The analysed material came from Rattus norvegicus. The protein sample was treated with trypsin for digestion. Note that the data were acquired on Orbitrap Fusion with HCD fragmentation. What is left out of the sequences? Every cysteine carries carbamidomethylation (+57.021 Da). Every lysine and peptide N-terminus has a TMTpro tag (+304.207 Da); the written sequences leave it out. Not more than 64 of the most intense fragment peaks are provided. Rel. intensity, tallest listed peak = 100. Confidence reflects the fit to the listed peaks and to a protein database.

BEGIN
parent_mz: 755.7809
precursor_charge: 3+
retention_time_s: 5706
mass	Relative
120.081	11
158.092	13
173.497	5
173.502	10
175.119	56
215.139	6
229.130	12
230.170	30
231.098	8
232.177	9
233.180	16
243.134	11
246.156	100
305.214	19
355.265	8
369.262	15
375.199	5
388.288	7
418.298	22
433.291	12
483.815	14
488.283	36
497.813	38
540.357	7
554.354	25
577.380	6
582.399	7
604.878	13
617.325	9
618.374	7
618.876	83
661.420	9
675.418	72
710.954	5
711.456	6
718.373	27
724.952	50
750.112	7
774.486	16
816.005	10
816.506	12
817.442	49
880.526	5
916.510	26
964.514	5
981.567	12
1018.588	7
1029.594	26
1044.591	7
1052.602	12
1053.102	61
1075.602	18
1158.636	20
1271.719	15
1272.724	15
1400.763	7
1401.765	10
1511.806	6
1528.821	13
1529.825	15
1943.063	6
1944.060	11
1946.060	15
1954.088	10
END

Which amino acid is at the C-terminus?
It is arginine (R).

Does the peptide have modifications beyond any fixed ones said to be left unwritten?
No.

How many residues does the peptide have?
It has 14 residues.

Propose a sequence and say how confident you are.
1) KQELELVVTELEAR - 0.99

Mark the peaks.
158.092 (y1-17), 175.119 (y1), 215.139 (internal EL-28), 229.130 (y2-17), 231.098 (internal TE), 243.134 (internal EL), 246.156 (y2), 305.214 (whole tag), 369.262 (b1^2+), 375.199 (y3), 433.291 (b2^2+), 488.283 (y4), 497.813 (b3^2+), 554.354 (b4^2+), 617.325 (y5), 618.876 (b5^2+), 675.418 (b6^2+), 718.373 (y6), 724.952 (b7^2+), 750.112 (parent-17^3+), 774.486 (b8^2+), 816.005 (b9-18^2+), 816.506 (b9-18^2+ iso1), 817.442 (y7), 880.526 (b10-18^2+), 916.510 (y8), 1029.594 (y9), 1158.636 (y10), 1271.719 (y11), 1272.724 (y11 iso1), 1400.763 (y12), 1401.765 (y12 iso1), 1511.806 (y13-17), 1528.821 (y13), 1529.825 (y13 iso1)

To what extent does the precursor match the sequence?
-1.2 ppm, based on a calculated m/z of 755.7818.